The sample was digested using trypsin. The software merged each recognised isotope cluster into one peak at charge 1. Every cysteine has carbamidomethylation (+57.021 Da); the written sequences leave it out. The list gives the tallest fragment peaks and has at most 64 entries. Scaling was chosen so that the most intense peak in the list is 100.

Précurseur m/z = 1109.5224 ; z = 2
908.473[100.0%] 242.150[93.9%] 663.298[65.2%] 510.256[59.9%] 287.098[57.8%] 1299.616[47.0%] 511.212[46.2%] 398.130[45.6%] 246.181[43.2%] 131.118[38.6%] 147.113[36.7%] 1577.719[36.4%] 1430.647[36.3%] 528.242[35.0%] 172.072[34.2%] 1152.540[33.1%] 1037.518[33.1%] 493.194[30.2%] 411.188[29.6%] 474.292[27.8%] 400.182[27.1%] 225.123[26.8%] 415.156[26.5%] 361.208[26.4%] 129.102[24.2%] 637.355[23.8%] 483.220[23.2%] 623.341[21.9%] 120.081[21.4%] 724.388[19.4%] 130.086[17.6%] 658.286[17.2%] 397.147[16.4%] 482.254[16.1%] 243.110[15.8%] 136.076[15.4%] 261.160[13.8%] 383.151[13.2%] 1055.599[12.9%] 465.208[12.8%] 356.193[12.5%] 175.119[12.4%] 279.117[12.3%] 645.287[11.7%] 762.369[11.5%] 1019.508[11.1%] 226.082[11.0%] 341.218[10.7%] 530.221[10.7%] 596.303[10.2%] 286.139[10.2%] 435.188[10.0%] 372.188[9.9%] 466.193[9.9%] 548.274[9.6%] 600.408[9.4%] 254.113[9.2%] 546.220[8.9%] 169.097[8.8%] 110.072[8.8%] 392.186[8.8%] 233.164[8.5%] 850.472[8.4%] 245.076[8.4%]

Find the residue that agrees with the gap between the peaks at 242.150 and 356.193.
The difference is 114.043, which corresponds to asparagine (N), residue mass 114.043.

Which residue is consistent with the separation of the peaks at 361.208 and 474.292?
Observed 113.084, residue mass 113.084, matched to leucine or isoleucine (L/I).

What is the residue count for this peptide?
A total of 19 residues.

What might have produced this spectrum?
IQNGDIFMFDEPSSYLDVK (confidence 99%)

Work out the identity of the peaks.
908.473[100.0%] [y8] 242.150[93.9%] [b2] 663.298[65.2%] [int. PSSYLD] 510.256[59.9%] [y9-H2O++] 287.098[57.8%] [int. NGD] 1299.616[47.0%] [y11] 511.212[46.2%] [b5-NH3] 398.130[45.6%] [?] 246.181[43.2%] [y2] 131.118[38.6%] [?] 147.113[36.7%] [y1] 1577.719[36.4%] [y13] 1430.647[36.3%] [y12] 528.242[35.0%] [b5] 172.072[34.2%] [int. NG] 1152.540[33.1%] [y10] 1037.518[33.1%] [y9] 493.194[30.2%] [?] 411.188[29.6%] [?] 474.292[27.8%] [y4] 400.182[27.1%] [int. NGDI] 225.123[26.8%] [b2-NH3] 415.156[26.5%] [int. QNGD] 361.208[26.4%] [y3] 129.102[24.2%] [y1-H2O] 637.355[23.8%] [y5] 483.220[23.2%] [?] 623.341[21.9%] [?] 120.081[21.4%] [imm(F)] 724.388[19.4%] [y6] 130.086[17.6%] [y1-NH3] 658.286[17.2%] [?] 397.147[16.4%] [?] 482.254[16.1%] [?] 243.110[15.8%] [int. QN] 136.076[15.4%] [imm(Y)] 261.160[13.8%] [int. IF] 383.151[13.2%] [?] 1055.599[12.9%] [?] 465.208[12.8%] [?] 356.193[12.5%] [b3] 175.119[12.4%] [?] 279.117[12.3%] [int. FM] 645.287[11.7%] [?] 762.369[11.5%] [?] 1019.508[11.1%] [y9-H2O] 226.082[11.0%] [?] 341.218[10.7%] [?] 530.221[10.7%] [?] 596.303[10.2%] [?] 286.139[10.2%] [int. GDI] 435.188[10.0%] [int. PSSY] 372.188[9.9%] [?] 466.193[9.9%] [?] 548.274[9.6%] [int. PSSYL] 600.408[9.4%] [?] 254.113[9.2%] [?] 546.220[8.9%] [?] 169.097[8.8%] [?] 110.072[8.8%] [?] 392.186[8.8%] [?] 233.164[8.5%] [int. IF-CO] 850.472[8.4%] [?] 245.076[8.4%] [int. DE]

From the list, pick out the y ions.
y1, y2, y3, y4, y5, y6, y8, y9, y10, y11, y12 and y13.

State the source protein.
SFRICE_009150 (SFRICE_009150, A0A2H1WUW8, Spodoptera frugiperda), residues 240 to 258; the same sequence is also encoded elsewhere (other genes: 2).

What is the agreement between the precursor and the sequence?
m/z (calc) = 1109.5223; error = +0.1 ppm.